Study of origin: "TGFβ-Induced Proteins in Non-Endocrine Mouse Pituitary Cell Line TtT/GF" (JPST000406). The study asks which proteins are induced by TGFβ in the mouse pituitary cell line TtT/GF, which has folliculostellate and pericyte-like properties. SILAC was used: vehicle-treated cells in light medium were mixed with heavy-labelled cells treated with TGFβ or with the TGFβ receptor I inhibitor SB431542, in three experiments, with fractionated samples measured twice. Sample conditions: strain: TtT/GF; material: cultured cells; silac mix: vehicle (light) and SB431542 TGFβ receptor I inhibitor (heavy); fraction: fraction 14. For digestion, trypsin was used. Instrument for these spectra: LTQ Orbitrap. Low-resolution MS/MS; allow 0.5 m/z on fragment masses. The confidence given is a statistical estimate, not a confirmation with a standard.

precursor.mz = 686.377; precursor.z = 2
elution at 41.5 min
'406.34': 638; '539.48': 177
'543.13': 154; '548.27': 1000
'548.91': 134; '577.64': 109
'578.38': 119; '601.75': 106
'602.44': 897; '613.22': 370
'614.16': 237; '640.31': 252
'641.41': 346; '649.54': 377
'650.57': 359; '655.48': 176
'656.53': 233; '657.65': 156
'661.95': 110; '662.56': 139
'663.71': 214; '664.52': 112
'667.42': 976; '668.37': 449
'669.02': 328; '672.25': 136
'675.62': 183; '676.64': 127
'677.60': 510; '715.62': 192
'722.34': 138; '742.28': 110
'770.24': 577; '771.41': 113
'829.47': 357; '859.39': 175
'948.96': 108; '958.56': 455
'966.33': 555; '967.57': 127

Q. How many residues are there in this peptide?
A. Peptide length = 11 residues.

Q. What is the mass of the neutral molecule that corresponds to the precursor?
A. With 1.00728 as the proton mass, (m/z − 1.00728) × 2 = 1370.739 Da.

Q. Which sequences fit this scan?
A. YLHENLPVPQR[Label:13C(6)]
Match confidence: 0.99

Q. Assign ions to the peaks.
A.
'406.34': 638 y3; '539.48': 177 ?
'543.13': 154 b4; '548.27': 1000 y9 2+
'548.91': 134 ?; '577.64': 109 ?
'578.38': 119 ?; '601.75': 106 ?
'602.44': 897 y5; '613.22': 370 ?
'614.16': 237 ?; '640.31': 252 b5-NH3
'641.41': 346 ?; '649.54': 377 ?
'650.57': 359 ?; '655.48': 176 ?
'656.53': 233 ?; '657.65': 156 ?
'661.95': 110 ?; '662.56': 139 ?
'663.71': 214 ?; '664.52': 112 ?
'667.42': 976 ?; '668.37': 449 ?
'669.02': 328 ?; '672.25': 136 ?
'675.62': 183 ?; '676.64': 127 ?
'677.60': 510 precursor-H2O 2+; '715.62': 192 y6
'722.34': 138 ?; '742.28': 110 ?
'770.24': 577 b6; '771.41': 113 b6 isotope
'829.47': 357 y7; '859.39': 175 ?
'948.96': 108 ?; '958.56': 455 y8
'966.33': 555 ?; '967.57': 127 ?

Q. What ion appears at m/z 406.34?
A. What appears at m/z 406.34 is y3, namely the last 3 residues (PQR), charge 1+.

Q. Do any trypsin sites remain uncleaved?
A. No.